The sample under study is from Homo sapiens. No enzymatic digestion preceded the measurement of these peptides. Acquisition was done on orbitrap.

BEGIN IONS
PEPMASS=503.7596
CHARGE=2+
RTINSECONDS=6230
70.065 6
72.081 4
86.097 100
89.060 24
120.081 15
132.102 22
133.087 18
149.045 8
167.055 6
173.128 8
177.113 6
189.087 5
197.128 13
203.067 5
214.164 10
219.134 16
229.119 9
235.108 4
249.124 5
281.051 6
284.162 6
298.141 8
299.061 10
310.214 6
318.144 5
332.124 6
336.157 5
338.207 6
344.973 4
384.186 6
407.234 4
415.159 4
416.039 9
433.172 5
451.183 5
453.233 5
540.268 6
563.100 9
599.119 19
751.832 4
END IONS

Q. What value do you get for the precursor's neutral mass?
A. 1005.505 Da = 2 × (m/z − 1.00728).

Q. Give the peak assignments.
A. {"86.10": "L/I immonium", "132.10": "y(1)", "219.13": "y(2)", "120.08": "F immonium", "197.13": "a(2)", "229.12": "int(ID)", "310.21": "a(3)", "540.27": "b(5)", "338.21": "b(3)", "451.18": "int(DSFT)", "318.14": "int(SFT-H2O)", "453.23": "b(4)", "203.07": "int(DS)", "336.16": "int(SFT)", "189.09": "int(TS)", "249.12": "int(FT)", "235.11": "int(SF)"}

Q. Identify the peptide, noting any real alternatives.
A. [-17.0265]-QLIDSFTSI
Estimated probability: 99%
Could also be: nothing close

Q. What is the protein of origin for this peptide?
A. WASH complex subunit 5 (WASHC5, Q12768), residues 559 to 567.

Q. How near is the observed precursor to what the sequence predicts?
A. Calculated m/z: 503.7582; error: +2.7 ppm.

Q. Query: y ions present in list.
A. y1 and y2.